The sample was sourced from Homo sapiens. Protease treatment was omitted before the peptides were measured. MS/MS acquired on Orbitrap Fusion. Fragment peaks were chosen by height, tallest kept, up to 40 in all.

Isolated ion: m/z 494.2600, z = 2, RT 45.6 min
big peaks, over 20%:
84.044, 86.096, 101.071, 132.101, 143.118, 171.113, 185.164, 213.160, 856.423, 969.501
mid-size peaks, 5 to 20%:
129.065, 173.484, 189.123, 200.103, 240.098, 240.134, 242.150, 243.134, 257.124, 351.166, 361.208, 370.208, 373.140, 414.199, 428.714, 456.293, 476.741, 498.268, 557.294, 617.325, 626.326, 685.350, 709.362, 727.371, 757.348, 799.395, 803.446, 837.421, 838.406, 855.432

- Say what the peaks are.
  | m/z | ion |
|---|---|
| 86.10 | immonium L/I |
| 132.10 | y1 |
| 185.16 | a2 |
| 84.04 | immonium E-H2O |
| 856.42 | b8 |
| 213.16 | b2 |
| 101.07 | immonium Q |
| 189.12 | y2 |
| 799.40 | b7 |
| 557.29 | b5 |
| 685.35 | b6 |
| 757.35 | y7-H2O |
| 257.12 | internal QQ |
| 414.20 | y4-NH3 |
| 838.41 | b8-H2O |

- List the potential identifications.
  VLSEQQNGL (near certain, 99%)
Likely co-fragmented peptide: GLAQQQTQL, 2+, precursor 493.77. Ions: b2 171.11, b3 242.15, y3 361.21, b4 370.21, b5 498.27, y5 617.33, b6 626.33, b7 727.37, b8 855.43